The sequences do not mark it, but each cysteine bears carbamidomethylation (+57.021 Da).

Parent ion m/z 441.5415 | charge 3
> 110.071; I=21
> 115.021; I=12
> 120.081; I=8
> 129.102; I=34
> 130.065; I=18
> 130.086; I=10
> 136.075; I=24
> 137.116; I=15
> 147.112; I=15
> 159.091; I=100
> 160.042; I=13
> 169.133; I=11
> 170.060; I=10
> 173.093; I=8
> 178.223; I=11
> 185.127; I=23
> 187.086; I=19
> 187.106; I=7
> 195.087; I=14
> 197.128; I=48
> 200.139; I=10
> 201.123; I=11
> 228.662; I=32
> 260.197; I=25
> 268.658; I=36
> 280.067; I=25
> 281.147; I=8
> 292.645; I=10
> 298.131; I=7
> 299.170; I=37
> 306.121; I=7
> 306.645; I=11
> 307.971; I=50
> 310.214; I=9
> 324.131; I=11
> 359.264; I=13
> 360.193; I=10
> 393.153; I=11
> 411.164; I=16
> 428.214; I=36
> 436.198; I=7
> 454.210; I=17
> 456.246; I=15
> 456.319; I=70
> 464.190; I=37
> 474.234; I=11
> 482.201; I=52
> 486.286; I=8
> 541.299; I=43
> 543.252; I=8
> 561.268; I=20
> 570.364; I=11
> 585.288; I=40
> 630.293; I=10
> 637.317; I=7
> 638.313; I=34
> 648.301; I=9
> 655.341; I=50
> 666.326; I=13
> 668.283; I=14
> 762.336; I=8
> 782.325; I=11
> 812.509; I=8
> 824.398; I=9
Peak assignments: 185.127 -> y1 +R[Label:13C(6)15N(4)], 299.170 -> y2 +N, 428.214 -> y3 +E, 541.299 -> y4 +L, 655.341 -> y5 +N, 195.087 -> b2 +HG, 324.131 -> b3 +E, 411.164 -> b4 +S, 482.201 -> b5 +A, 668.283 -> b6 +W, 782.325 -> b7 +N, 638.313 -> y5-NH3, 824.398 -> y6-NH3, 306.121 -> b3-H2O, 393.153 -> b4-H2O, 464.190 -> b5-H2O, 110.071 -> Imm-H, 159.091 -> Imm-W
Rank 1: HGESAWNLENR[Label:13C(6)15N(4)], 99%
Molecular formula: C49[13C]6H81N15[15N]4O19
Calculated mass: 1321.6039 Da
Precursor mass error: -0.9 ppm
Share of listed intensity explained: 40%
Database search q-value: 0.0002
Organism: Homo sapiens
Precursor neutral mass: 1321.603 Da

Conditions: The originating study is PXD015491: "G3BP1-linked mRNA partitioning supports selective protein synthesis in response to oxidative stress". Biological source: Homo sapiens. Sample details: strain: PC-3; material: cells; extract: streptavidin pull-down of APEX-biotinylated proteins; silac mix: light empty-vector APEX control and heavy APEX-G3BP1. Digestion: trypsin. Instrument: Orbitrap Fusion Lumos, HCD.